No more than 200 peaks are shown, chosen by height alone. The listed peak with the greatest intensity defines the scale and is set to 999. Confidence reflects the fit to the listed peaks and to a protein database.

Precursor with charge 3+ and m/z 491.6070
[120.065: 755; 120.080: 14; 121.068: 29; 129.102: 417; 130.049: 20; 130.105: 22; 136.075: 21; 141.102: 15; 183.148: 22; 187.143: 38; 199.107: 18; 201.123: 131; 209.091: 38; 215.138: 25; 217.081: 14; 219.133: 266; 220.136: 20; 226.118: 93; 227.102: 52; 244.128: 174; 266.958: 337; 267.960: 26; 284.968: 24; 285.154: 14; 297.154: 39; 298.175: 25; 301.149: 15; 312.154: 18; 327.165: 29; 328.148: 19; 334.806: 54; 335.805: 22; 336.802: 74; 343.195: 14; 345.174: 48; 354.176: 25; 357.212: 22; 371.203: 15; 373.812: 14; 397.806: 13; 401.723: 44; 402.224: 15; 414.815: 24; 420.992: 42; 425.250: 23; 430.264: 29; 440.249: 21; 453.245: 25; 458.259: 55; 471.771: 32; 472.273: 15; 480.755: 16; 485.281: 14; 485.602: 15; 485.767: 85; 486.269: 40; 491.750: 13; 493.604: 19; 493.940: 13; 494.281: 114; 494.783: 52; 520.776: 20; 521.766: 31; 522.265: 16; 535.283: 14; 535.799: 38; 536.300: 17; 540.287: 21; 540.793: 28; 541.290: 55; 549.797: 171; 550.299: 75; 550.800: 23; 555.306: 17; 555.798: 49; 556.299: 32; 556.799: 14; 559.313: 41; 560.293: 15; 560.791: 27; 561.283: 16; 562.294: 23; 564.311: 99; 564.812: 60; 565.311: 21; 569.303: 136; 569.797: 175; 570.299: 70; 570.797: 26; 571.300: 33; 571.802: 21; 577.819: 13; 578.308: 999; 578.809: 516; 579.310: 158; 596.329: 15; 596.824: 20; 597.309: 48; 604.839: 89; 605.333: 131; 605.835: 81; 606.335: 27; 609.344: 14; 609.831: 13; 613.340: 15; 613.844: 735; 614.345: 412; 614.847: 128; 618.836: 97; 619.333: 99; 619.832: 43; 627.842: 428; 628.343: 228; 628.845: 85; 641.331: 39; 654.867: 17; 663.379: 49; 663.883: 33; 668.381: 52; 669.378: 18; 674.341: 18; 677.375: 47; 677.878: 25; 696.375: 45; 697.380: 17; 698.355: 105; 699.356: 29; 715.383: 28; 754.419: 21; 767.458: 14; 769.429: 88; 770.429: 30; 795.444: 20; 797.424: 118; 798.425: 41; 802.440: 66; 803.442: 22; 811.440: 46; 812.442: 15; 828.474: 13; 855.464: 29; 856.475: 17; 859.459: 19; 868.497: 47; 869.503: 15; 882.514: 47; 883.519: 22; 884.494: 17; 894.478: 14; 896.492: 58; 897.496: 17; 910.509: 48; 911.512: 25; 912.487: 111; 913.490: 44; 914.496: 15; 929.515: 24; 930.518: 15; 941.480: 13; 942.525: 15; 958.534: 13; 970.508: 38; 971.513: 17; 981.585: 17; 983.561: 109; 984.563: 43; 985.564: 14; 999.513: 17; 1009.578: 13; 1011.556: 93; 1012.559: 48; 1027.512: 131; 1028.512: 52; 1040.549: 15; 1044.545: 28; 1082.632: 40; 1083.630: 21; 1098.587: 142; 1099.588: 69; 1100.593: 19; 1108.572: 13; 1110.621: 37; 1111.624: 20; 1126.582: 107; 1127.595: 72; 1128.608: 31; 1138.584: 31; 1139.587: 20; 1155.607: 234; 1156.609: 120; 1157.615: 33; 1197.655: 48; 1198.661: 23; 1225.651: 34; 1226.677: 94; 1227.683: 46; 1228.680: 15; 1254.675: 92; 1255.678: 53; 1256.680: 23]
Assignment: KDTLTSRPAQGVVT (prob. 0.99)
Modified residues: none
Chemical formula: C62H109N19O22
Error: -0.2 ppm
Intensity explained: 51%
From protein: Fibronectin (FN1, P02751)
Residues: 1887-1900
Precursor neutral mass: 1471.799 Da
What each peak is: 120.065: y1; 219.133: y2; 244.128: b2; 345.174: b3; 458.259: b4; 802.440: b7; 401.723: b7++; 485.767: b9++; 1098.587: b10; 549.797: b10++; 1155.607: b11; 578.308: b11++; 1254.675: b12; 627.842: b12++; 677.375: b13++; 201.123: y2-H2O; 357.212: y4-H2O; 896.492: y9-H2O; 1110.621: y11-H2O; 226.118: b2-H2O; 227.102: b2-NH3; 327.165: b3-H2O; 328.148: b3-NH3; 440.249: b4-H2O; 540.793: b10-H2O++; 1138.584: b11-NH3; 569.303: b11-H2O++; 569.797: b11-NH3++; 618.836: b12-H2O++; 619.333: b12-NH3++; 430.264: a4; 1226.677: a12; 485.602: precursor-H2O+++; 187.143: int. TL-CO; 215.138: int. TL; 217.081: int. DT; 285.154: int. QGV; 297.154: int. PAQ; 354.176: int. PAQG; 453.245: int. PAQGV; 121.068: y1 13C; 220.136: y2 13C; 402.224: b7++ 13C; 486.269: b9++ 13C; 550.299: b10++ 13C; 550.800: b10++ 13C2; 570.299: b11-NH3++ 13C; 570.797: b11-NH3++ 13C2; 571.300: b11-NH3++ 13C3; 578.809: b11++ 13C; 579.310: b11++ 13C2; 619.832: b12-NH3++ 13C; 628.343: b12++ 13C; 628.845: b12++ 13C2; 677.878: b13++ 13C; 803.442: b7 13C; 897.496: y9-H2O 13C; 1099.588: b10 13C; 1100.593: b10 13C2; 1111.624: y11-H2O 13C; 1139.587: b11-NH3 13C; 1156.609: b11 13C; 1157.615: b11 13C2; 1227.683: a12 13C; 1228.680: a12 13C2; 1255.678: b12 13C; 1256.680: b12 13C2

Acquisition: Sample origin: Homo sapiens. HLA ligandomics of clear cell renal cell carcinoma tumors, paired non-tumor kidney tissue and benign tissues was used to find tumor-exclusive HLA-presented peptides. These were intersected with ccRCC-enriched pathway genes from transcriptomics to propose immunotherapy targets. No digest: the peptides were measured without adding a protease. The spectra come from LTQ Orbitrap, and fragmentation was by HCD.